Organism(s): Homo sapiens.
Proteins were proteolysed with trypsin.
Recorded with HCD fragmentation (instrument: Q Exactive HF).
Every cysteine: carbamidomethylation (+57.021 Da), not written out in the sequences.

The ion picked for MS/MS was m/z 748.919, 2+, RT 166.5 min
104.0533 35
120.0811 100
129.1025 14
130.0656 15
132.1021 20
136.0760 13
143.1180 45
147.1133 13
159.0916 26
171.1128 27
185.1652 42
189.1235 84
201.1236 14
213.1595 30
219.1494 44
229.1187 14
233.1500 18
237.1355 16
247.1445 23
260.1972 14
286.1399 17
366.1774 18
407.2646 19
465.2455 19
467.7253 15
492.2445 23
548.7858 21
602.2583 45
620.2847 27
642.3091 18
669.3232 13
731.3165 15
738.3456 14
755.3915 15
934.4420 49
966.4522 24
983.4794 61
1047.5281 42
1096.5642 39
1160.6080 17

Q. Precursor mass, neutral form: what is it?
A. Take the m/z, subtract 1.00728, multiply what remains by 2, and you get 1495.823 Da.

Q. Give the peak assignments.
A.
- 189.1235: y2
- 229.1187: b2
- 286.1399: b3
- 642.3091: b6
- 755.3915: b7
- 983.4794: b9
- 1096.5642: b10
- 171.1128: y2-H2O
- 966.4522: b9-NH3
- 201.1236: a2

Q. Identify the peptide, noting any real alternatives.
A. IDGVEQLNNILVIG [confident]

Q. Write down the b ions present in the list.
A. b2, b3, b6, b7, b9 and b10.

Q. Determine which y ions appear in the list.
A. y2.

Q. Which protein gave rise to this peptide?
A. Vesicle-fusing ATPase (NSF, P46459), residues 358 to 371.